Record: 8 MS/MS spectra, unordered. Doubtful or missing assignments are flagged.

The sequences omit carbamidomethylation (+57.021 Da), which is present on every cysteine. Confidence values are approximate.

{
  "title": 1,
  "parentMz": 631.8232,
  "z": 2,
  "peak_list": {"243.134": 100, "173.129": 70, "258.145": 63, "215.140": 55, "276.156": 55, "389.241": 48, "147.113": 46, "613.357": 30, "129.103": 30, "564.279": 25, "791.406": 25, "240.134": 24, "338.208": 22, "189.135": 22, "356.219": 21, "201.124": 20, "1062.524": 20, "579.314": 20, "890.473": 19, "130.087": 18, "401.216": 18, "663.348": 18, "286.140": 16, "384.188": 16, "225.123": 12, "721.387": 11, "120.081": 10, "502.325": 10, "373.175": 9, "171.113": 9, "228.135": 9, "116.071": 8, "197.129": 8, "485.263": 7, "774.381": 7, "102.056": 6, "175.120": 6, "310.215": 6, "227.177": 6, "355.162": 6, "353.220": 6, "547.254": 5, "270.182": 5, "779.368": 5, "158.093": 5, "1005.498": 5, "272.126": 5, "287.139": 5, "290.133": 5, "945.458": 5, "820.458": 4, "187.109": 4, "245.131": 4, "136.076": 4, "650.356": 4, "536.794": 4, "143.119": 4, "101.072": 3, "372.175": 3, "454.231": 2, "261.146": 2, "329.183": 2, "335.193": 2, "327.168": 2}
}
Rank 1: SLGDVQVYPD[Methyl]R
Probability: 80%
Close rivals: SLGDVQVYPDR[Methyl] [10%]
Same sequence; the site is what is uncertain.
Measured neutral mass: 1261.632 Da
What each peak is (best match): 101.07 [immonium Q], 136.08 [immonium Y], 158.09 [y1-NH3+], 173.13 [a2+], 175.12 [y1+], 201.12 [b2+], 240.13 [b3-H2O+], 258.15 [b3+], 272.13 [GDV internal], 286.14 [LGD internal], 287.14 [y2-NH3+], 355.16 [b4-H2O+], 373.18 [b4+], 384.19 [y3-NH3+], 401.22 [y3+], 454.23 [b5-H2O+], 547.25 [y4-NH3+], 564.28 [y4+], 663.35 [y5+], 774.38 [y6-NH3+], 791.41 [y6+], 890.47 [y7+], 1005.50 [y8+], 1062.52 [y9+]

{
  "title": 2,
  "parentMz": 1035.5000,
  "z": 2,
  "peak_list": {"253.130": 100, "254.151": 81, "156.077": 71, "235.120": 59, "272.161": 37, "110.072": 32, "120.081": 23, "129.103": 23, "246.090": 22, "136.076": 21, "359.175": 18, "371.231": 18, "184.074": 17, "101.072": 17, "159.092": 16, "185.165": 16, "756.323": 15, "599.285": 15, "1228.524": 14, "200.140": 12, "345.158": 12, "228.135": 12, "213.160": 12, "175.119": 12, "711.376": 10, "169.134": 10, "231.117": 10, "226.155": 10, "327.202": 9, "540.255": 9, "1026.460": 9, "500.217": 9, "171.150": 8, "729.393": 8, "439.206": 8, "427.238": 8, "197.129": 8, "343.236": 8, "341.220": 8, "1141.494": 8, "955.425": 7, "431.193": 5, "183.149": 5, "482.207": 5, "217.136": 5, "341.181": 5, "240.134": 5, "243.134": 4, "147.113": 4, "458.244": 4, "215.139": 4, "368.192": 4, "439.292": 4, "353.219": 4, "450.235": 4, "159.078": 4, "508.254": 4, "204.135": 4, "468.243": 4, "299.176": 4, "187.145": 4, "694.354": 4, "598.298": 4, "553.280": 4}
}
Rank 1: GTIVMNLLSDAAQSETWPH
Probability: 99%
PTMs: none
Monoisotopic mass: 2068.9888 Da
Mass error: -1.6 ppm
Intensity explained: 76%
Measured neutral mass: 2068.985 Da
Peptide ends: one end was not made by the enzyme
What each peak is: 101.07 [immonium Q], 110.07 [immonium H], 156.08 [y1+], 159.08 [b2+], 159.09 [immonium W], 185.17 [IV-CO internal], 187.15 [TI-CO internal], 197.13 [TI-H2O internal], 200.14 [NL-CO internal], 213.16 [IV internal], 215.14 [TI internal], 228.14 [NL internal], 231.12 [VM internal], 235.12 [y2-H2O+], 246.09 [MN internal], 253.13 [y2+], 254.15 [b3-H2O+], 272.16 [b3+], 341.22 [NLL internal], 343.24 [a4+], 345.16 [VMN internal], 353.22 [b4-H2O+], 359.18 [MNL internal], 371.23 [b4+], 439.21 [y3+], 458.24 [IVMN internal], 540.26 [y4+], 598.30 [b6-H2O+], 599.29 [b6-NH3+], 711.38 [b7-H2O+], 729.39 [b7+], 756.32 [y6+], 955.43 [y8+], 1026.46 [y9+], 1141.49 [y10+], 1228.52 [y11+]

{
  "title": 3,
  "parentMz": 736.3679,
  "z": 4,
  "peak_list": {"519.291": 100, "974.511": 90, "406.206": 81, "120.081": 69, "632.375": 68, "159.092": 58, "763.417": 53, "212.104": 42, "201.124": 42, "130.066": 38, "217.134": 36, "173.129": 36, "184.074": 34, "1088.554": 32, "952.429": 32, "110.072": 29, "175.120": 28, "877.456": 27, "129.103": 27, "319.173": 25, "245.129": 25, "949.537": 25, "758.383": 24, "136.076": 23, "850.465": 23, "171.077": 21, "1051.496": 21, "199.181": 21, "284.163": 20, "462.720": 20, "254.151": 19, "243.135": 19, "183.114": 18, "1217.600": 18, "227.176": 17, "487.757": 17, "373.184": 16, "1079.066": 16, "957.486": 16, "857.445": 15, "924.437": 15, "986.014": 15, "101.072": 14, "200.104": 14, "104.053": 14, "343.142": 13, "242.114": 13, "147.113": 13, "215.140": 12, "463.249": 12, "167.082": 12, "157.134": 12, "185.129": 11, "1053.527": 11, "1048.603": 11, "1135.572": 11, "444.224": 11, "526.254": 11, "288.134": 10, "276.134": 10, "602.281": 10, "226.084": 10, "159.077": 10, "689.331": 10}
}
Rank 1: GTLEGHNGWVTSLATSLENPNMLLSGSR selected as M+1
Probability: 90%
PTMs: none
Monoisotopic mass: 2940.4400 Da
Intensity explained: 64%
Measured neutral mass: 2941.442 Da (M+1 peak)
What each peak is: 104.05 [immonium M], 110.07 [immonium H], 157.13 [LA-CO internal], 159.08 [b2+], 159.09 [immonium W], 173.13 [VT-CO internal], 175.12 [y1+], 183.11 [VT-H2O internal], 185.13 [LA internal], 199.18 [LL-CO internal], 201.12 [VT internal], 212.10 [NP internal], 215.14 [TL internal], 227.18 [LL internal], 243.14 [LE internal], 245.13 [y2-NH3+], 254.15 [b3-H2O+], 319.17 [y3+], 343.14 [PNM internal], 406.21 [y4+], 444.22 [GWVT internal], 487.76 [y9++], 519.29 [y5+], 526.25 [b10++], 632.38 [y6+], 763.42 [y7+], 877.46 [y8+], 924.44 [a9+], 952.43 [b9+], 957.49 [y9-NH3+], 974.51 [y9+], 1051.50 [b10+], 1088.55 [y10+], 1217.60 [y11+]

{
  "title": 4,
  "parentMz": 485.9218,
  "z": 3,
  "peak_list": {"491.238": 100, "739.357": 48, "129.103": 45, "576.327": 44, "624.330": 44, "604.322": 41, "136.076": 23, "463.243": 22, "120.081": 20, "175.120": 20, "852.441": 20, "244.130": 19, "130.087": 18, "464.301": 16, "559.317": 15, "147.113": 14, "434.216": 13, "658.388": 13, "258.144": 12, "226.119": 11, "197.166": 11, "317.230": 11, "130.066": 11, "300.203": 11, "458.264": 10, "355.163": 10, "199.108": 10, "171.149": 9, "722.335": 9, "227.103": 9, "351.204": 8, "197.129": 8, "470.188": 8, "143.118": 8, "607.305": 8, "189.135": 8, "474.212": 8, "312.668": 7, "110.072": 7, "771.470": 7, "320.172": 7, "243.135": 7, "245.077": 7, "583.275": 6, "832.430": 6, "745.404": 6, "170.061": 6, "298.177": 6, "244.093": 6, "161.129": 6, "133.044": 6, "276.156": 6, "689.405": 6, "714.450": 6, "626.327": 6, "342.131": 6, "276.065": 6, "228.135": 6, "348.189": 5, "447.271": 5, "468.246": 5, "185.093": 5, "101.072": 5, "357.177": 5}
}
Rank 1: RYNGIIDCFK[Methyl]R
Probability: 80%
Close rivals: RYNGIIDCFKR[Methyl] [10%]
Same sequence; the site is what is uncertain.
Measured neutral mass: 1454.744 Da
What each peak is (best match): 120.08 [immonium F], 133.04 [immonium C(cam)], 136.08 [immonium Y], 175.12 [y1+], 276.07 [DC internal], 300.20 [y2-NH3+], 312.67 [y4++], 317.23 [y2+], 320.17 [b2+], 434.22 [b3+], 447.27 [y3-NH3+], 463.24 [a4+], 464.30 [y3+], 474.21 [b4-NH3+], 491.24 [b4+], 576.33 [a5+], 604.32 [b5+], 607.31 [y4-NH3+], 624.33 [y4+], 722.34 [y5-NH3+], 739.36 [y5+], 832.43 [b7+], 852.44 [y6+]

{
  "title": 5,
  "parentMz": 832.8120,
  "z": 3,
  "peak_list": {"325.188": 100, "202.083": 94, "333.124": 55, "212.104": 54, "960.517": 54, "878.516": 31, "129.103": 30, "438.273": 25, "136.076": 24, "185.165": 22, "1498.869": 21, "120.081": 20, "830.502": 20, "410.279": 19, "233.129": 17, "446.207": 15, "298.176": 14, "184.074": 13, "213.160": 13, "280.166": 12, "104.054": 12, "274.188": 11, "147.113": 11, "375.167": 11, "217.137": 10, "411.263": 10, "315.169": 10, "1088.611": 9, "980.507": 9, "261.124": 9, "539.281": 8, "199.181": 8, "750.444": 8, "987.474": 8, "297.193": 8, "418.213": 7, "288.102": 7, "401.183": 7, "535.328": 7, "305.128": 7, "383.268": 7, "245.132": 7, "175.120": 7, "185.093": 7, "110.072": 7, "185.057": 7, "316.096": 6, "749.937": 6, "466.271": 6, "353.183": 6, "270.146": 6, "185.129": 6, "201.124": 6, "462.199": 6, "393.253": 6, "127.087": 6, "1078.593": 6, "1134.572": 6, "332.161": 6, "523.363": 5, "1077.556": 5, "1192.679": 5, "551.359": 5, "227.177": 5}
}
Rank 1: SNMILPNLIPSLIKPPISSFNAK selected as M+2
Probability: 85%
PTMs: none
Monoisotopic mass: 2493.4029 Da
Intensity explained: 57%
Measured neutral mass: 2495.414 Da (M+2 peak)
What each peak is: 104.05 [immonium M], 120.08 [immonium F], 129.10 [y1-H2O+], 147.11 [y1+], 184.07 [b2-H2O+], 185.06 [b2-NH3+], 201.12 [y2-NH3+], 202.08 [b2+], 280.17 [IPS-H2O internal], 298.18 [IPS internal], 305.13 [a3+], 315.17 [y3-NH3+], 316.10 [b3-NH3+], 325.19 [LPN internal], 333.12 [b3+], 411.26 [LIPS internal], 418.21 [a4+], 438.27 [ILPN internal], 446.21 [b4+], 535.33 [PNLIP internal], 749.94 [y14++], 750.44 [y14++ iso1], 960.52 [y9+], 1088.61 [y10+], 1498.87 [y14+]

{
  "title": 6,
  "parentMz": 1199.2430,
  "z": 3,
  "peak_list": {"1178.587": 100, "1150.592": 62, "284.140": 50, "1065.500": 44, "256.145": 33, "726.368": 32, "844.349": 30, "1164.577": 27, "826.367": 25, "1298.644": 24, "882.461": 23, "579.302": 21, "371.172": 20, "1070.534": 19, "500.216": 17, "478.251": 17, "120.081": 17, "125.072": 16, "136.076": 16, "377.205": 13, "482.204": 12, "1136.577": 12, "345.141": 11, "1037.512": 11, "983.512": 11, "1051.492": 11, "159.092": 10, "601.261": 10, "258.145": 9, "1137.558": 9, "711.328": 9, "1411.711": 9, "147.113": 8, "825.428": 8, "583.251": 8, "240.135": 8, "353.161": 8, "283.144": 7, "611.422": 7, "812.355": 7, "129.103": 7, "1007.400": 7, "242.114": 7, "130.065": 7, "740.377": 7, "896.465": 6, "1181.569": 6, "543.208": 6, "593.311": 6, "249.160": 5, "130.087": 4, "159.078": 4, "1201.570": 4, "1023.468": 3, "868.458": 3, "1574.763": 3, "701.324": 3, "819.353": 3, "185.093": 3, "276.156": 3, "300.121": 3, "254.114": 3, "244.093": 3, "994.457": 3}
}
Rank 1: FYTE[Methyl]RDPAAIPWSETGADYIVESTGVFTTTEK
Probability: 40%
Close rivals: FYTER[Methyl]DPAAIPWSETGADYIVESTGVFTTTEK [30%]; FYTERD[Methyl]PAAIPWSETGADYIVESTGVFTTTEK [15%]
Same sequence; the site is what is uncertain.
Measured neutral mass: 3594.707 Da
What each peak is (best match): 120.08 [immonium F], 129.10 [y1-H2O+], 130.09 [y1-NH3+], 136.08 [immonium Y], 147.11 [y1+], 159.08 [TG internal], 159.09 [immonium W], 240.14 [PAA internal], 244.09 [GAD internal], 256.15 [PW-CO internal], 258.15 [y2-H2O+], 276.16 [y2+], 283.14 [a2+], 284.14 [PW internal], 345.14 [TGAD internal], 353.16 [PWS-H2O internal], 371.17 [PWS internal], 377.21 [y3+], 478.25 [y4+], 500.22 [PWSE internal], 579.30 [y5+], 601.26 [PWSET internal], 726.37 [y6+], 825.43 [y7+], 826.37 [b6+], 882.46 [y8+], 983.51 [y9+], 994.46 [b8+], 1037.51 [a9+], 1065.50 [b9+], 1070.53 [y10+], 1150.59 [a10+], 1178.59 [b10+], 1181.57 [y11-H2O+], 1298.64 [y12+], 1411.71 [y13+]

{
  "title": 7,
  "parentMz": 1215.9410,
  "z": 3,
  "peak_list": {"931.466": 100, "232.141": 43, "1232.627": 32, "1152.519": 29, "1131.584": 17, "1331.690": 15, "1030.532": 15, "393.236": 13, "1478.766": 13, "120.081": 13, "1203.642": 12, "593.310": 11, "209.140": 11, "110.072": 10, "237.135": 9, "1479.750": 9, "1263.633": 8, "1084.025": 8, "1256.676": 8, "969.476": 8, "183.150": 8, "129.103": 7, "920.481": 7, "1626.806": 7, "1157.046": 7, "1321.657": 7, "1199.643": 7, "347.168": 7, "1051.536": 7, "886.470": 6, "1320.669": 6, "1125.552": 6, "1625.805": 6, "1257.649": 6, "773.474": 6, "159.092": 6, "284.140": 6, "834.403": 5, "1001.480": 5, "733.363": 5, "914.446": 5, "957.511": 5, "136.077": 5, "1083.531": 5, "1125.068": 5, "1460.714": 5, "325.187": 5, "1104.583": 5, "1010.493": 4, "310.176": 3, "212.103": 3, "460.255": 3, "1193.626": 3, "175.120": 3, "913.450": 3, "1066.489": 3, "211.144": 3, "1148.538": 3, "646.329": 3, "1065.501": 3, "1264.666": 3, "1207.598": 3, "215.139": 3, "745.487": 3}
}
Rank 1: HVRPGLLSM[Oxidation]AN[Deamidated]AGPNTNGSQFFVTTVPTSWLDGR selected as M+1
Probability: 50%
Close rivals: HVRPGLLSM[Oxidation]ANAGPNTN[Deamidated]GSQFFVTTVPTSWLDGR selected as M+1 [20%]; HVRPGLLSM[Oxidation]ANAGPNTNGSQFFVTTVPTSWLDGR selected as M+2 [15%]
Either deamidation, or the instrument picked a heavier isotope.
Measured neutral mass: 3644.801 Da (M+1 peak)
What each peak is (best match): 110.07 [immonium H], 120.08 [immonium F], 159.09 [immonium W], 175.12 [y1+], 209.14 [a2+], 212.10 [PN internal], 232.14 [y2+], 237.14 [b2+], 347.17 [y3+], 393.24 [b3+], 460.26 [y4+], 646.33 [y5+], 733.36 [y6+], 745.49 [a7+], 773.47 [b7+], 834.40 [y7+], 913.45 [y8-H2O+], 914.45 [y8-NH3+], 931.47 [y8+], 1001.48 [b20-H2O++], 1010.49 [b20++], 1030.53 [y9+], 1084.03 [b21++], 1131.58 [y10+], 1148.54 [b22-H2O++], 1193.63 [b11+], 1232.63 [y11+], 1264.67 [b12+], 1321.66 [b13+], 1331.69 [y12+], 1478.77 [y13+], 1625.81 [y14+], 1626.81 [y31++]

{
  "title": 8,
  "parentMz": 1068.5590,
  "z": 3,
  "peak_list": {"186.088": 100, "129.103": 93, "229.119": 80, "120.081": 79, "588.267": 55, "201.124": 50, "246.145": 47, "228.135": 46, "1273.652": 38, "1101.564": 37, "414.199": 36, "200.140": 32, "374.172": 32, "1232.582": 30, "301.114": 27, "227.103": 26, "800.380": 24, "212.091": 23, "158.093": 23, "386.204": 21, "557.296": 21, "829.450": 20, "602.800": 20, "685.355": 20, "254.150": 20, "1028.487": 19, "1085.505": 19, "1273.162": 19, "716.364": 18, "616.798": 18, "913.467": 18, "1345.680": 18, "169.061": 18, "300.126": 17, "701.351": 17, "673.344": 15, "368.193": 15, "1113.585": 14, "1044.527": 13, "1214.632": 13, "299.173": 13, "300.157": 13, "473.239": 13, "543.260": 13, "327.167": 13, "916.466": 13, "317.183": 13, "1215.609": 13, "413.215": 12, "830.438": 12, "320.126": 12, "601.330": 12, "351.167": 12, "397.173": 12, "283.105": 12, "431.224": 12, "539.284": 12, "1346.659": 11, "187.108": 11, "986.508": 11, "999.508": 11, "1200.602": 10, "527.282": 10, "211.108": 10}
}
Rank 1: DLAKEQDIDGFLVGGASLKPEFVDIINANL selected as M+2
Probability: 95%
PTMs: none
Monoisotopic mass: 3200.6605 Da
Intensity explained: 61%
Measured neutral mass: 3202.655 Da (M+2 peak)
What each peak is: 120.08 [immonium F], 186.09 [GGA internal], 201.12 [a2+], 211.11 [b2-H2O+], 228.14 [y2-H2O+], 229.12 [b2+], 246.15 [y2+], 299.17 [y3-H2O+], 300.16 [b3+], 317.18 [y3+], 320.13 [DGF internal], 368.19 [KEQ-H2O internal], 374.17 [PEF internal], 386.20 [KEQ internal], 413.22 [y4-H2O+], 414.20 [y4-NH3+], 431.22 [y4+], 473.24 [PEFV internal], 527.28 [y5-NH3+], 539.28 [b5-H2O+], 543.26 [b10++], 557.30 [b5+], 588.27 [PEFVD internal], 616.80 [b11++], 673.34 [b12++], 685.36 [b6+], 701.35 [PEFVDI internal], 800.38 [b7+], 913.47 [b8+], 1028.49 [b9+], 1085.51 [b10+], 1232.58 [b11+], 1273.16 [b24++], 1345.68 [b12+]

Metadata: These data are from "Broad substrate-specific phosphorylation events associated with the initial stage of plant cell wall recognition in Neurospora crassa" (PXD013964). organism=Neurospora crassa. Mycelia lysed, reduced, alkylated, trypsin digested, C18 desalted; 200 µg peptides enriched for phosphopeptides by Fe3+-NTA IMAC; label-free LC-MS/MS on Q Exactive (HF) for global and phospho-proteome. Experimental condition: strain: FGSC 2489; genotype: wild type; medium: Vogel's salts, pre-grown on 2% sucrose; treatment: cellobiose; dose: 0.5%; time: 2 minute. Protease used: trypsin.